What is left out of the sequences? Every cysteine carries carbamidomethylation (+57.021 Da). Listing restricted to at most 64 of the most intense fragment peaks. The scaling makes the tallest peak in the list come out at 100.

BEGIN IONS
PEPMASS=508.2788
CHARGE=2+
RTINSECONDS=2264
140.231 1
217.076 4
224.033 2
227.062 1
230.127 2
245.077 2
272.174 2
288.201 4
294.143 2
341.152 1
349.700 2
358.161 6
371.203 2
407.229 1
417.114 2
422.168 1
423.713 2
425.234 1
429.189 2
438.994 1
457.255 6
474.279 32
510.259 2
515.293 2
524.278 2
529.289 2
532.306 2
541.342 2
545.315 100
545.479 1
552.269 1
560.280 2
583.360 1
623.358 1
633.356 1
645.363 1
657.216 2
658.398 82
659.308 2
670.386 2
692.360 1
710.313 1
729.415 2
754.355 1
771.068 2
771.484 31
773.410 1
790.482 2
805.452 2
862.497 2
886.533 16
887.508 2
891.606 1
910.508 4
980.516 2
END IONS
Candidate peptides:
1. EDLLAWIR | 0.99
Modifications: none
Molecular formula: C47H74N12O13
Precursor error: -6.7 ppm
Bond coverage: 5 of 7
From protein: PhoD-like phosphatase metallophosphatase domain-containing protein (PDIGIT_LOCUS3056, A0A9W4U6P3)
Protein positions: 434-441
Taxon: Periconia digitata
Measured neutral mass: 1014.543 Da
Fragment matches:
m/z 545.315: y4
m/z 658.398: y5
m/z 474.279: y3
m/z 771.484: y6
m/z 358.161: b3
m/z 457.255: y3-NH3
m/z 288.201: y2
m/z 245.077: b2
m/z 371.203: int(LAW)
m/z 227.062: b2-H2O

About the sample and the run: Organism(s): Periconia digitata. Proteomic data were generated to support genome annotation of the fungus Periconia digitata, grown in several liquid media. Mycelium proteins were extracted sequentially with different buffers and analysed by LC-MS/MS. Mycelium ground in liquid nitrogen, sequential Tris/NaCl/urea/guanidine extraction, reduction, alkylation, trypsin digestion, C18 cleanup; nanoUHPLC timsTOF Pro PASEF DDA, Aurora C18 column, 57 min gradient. Sample conditions: strain: Y3 (CNCM I-4278); material: mycelium. For digestion, trypsin was used. Spectra were acquired on timsTOF Pro.